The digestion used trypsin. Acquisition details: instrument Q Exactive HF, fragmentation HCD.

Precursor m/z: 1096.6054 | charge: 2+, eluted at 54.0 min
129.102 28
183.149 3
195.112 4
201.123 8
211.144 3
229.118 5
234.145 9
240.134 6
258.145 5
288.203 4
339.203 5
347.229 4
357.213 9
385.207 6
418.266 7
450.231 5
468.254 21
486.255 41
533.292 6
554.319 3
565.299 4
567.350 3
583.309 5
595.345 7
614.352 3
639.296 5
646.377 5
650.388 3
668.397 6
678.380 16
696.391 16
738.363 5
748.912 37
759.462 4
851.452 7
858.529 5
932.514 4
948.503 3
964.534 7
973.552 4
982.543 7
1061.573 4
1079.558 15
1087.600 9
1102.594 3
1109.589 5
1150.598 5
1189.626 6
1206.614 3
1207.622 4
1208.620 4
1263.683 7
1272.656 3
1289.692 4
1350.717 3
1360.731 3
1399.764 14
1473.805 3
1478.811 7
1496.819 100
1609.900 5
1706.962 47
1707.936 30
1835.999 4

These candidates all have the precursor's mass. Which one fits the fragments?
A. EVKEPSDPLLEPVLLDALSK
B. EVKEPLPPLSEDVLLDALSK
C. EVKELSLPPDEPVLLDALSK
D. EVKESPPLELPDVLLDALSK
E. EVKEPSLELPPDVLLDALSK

Option: B; peptide: EVKEPLPPLSEDVLLDALSK. Series b and y, matched ions: 15 for A, 22 for B, 13 for C, 14 for D and 16 for E.

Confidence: almost certain
Fragment annotation: 129.102 = y1-18, 183.149 = int(PL-28), 195.112 = int(PP), 201.123 = a2, 211.144 = int(PL), 229.118 = b2, 234.145 = y2, 240.134 = int(KE-18), 258.145 = int(KE), 339.203 = b3-18, 347.229 = y3, 357.213 = b3, 418.266 = y4, 486.255 = b4, 533.292 = y5, 565.299 = b5-18, 583.309 = b5, 639.296 = int(PPLSED), 646.377 = y6, 668.397 = a6, 678.380 = b6-18, 696.391 = b6, 748.912 = y14^2, 759.462 = y7, 858.529 = y8, 973.552 = y9, 982.543 = y18^2, 1087.600 = precursor-18^2, 1102.594 = y10, 1189.626 = y11, 1399.764 = y13, 1478.811 = y14-18, 1496.819 = y14, 1609.900 = y15, 1706.962 = y16, 1835.999 = y17